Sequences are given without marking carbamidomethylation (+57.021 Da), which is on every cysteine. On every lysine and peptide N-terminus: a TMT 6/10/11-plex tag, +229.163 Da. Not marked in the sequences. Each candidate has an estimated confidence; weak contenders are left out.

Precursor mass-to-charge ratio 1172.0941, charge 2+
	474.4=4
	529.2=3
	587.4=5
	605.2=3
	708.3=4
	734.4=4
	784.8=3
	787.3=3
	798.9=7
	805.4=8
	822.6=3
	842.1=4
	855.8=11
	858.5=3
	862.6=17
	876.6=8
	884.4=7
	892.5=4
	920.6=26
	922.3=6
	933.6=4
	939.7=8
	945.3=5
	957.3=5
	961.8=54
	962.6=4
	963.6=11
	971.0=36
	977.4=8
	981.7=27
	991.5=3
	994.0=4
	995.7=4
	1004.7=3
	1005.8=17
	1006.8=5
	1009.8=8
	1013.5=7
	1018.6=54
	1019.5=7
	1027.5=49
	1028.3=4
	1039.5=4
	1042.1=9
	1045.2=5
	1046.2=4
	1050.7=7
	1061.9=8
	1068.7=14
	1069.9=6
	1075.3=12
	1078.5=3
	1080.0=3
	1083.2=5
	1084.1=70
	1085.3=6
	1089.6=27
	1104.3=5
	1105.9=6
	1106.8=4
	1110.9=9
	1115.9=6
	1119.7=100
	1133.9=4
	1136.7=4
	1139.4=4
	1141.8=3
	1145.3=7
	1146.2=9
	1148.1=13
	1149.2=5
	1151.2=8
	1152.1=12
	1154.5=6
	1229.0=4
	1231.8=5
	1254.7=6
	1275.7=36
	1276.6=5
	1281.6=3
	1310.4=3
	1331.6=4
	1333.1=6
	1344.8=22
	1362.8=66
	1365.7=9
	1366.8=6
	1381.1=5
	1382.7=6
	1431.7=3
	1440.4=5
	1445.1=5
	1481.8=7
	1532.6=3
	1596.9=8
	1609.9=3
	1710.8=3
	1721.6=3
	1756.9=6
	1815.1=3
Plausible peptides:
  DEIFQVQWSPHNETILAS: 0.99
Elemental formula: C103[13C]4H160N25[15N]O33; Theoretical neutral mass: 2342.1746 Da; Precursor error: -0.4 ppm; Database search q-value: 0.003; Protein's organism: Homo sapiens; Measured neutral mass: 2342.174 Da; Stretches of unproven order: D1-E2, N12-E13
Matched peaks:
474.4	b2
587.4	b3
734.4	b4
805.4	y14 2+
862.6	b5
884.4	y8
920.6	b13 2+
933.6	a6
961.8	b6
963.6	y9-H2O
971.0	b14 2+
981.7	y9
1027.5	b15 2+
1050.7	y10-H2O
1068.7	y10
1075.3	b16-H2O 2+
1084.1	b16 2+
1089.6	b7
1119.7	b17 2+
1254.7	y11
1275.7	b8
1276.6	b8 iso1
1344.8	b9-H2O
1362.8	b9
1365.7	y12-NH3
1366.8	y12-NH3 iso1
1382.7	y12
1481.8	y13
1596.9	b11
1609.9	y14

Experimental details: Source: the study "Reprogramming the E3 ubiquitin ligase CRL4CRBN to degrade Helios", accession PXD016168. Sample species: Homo sapiens. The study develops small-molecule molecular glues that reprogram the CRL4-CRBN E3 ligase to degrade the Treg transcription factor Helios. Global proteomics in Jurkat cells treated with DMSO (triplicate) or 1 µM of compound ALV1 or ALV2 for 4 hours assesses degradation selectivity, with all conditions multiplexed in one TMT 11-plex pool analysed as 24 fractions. Peptides were produced with trypsin as the protease. Instrument and fragmentation method: Orbitrap Fusion Lumos, CID. The fragment scans are low resolution (about ±0.5 m/z).